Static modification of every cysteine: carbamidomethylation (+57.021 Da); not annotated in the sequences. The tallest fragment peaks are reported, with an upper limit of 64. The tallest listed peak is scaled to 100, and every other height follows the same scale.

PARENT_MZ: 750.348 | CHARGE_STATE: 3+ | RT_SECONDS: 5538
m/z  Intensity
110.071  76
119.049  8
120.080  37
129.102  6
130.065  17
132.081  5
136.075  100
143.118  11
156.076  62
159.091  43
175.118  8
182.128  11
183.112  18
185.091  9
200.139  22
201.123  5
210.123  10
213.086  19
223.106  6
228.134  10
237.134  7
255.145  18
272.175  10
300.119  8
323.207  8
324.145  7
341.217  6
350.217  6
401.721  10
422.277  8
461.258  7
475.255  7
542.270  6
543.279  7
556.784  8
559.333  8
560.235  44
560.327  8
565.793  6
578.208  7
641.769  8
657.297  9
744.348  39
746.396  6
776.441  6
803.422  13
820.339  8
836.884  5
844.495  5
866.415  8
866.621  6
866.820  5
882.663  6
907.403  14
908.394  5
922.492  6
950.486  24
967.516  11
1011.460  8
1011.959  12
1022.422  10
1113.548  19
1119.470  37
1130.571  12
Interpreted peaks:
| m/z | ion |
|---|---|
| 156.076 | y1 +H |
| 255.145 | y2 +V |
| 542.270 | y4 +TW |
| 657.297 | y5 +D |
| 907.403 | y7 +SY |
| 1022.422 | y8 +D |
| 1119.470 | y9 +P |
| 560.235 | y9^2+ |
| 641.769 | y10^2+ +Y |
| 1011.460 | y16^2+ |
| 228.134 | b2 +QV |
| 341.217 | b3 +L |
| 967.516 | b8 |
| 1130.571 | b9 +Y |
| 565.793 | b9^2+ |
| 237.134 | y2-18 |
| 210.123 | b2-18 |
| 323.207 | b3-18 |
| 422.277 | b4-18 |
| 559.333 | b5-18 |
| 746.396 | b6-17 |
| 803.422 | b7-17 |
| 401.721 | b7-18^2+ |
| 950.486 | b8-17 |
| 475.255 | b8-18^2+ |
| 1113.548 | b9-17 |
| 556.784 | b9-18^2+ |
| 200.139 | a2 |
| 744.348 | precursor-18^3+ |
| 185.091 | PD-28 internal |
| 213.086 | PD internal |
| 300.119 | PDS internal |
| 324.145 | HW internal |
| 350.217 | LVH internal |
| 578.208 | PDSYD internal |
| 110.071 | Imm-H |
| 120.080 | Imm-F |
| 136.075 | Imm-Y |
| 159.091 | Imm-W |
| 1011.959 | y16^2+ isotope |
Candidates, best first:
#1 QVLVHWGFYPDSYDTWVH	99%
PTMs: none
Explained intensity: 81%
Cleavages seen: 10 of 17
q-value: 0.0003
Source protein: SWI/SNF complex subunit SMARCC1 (SMARCC1, Q92922)
Location: 228-245
Taxon: Homo sapiens
Neutral mass: 2248.022 Da
Order taken from the database: Q1-V2, V4-F8, S12-Y13, T15-W16

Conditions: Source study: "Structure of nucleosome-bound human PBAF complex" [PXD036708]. Material from Homo sapiens was analysed. Structural study of the recombinant 13-subunit human PBAF chromatin remodeling complex bound to an in vitro acetylated nucleosome in the ADP-BeF3 state. Cross-linking mass spectrometry of the PBAF-nucleosome complex supported cryo-EM model building; the three runs are repeat injections of one cross-linked sample. Sample details: strain: Expi293F; material: purified recombinant PBAF complex bound to acetylated nucleosome; treatment: DSS cross-linking with ADP-BeF3. The digesting enzyme was trypsin. The spectra come from Q Exactive, and fragmentation was by HCD.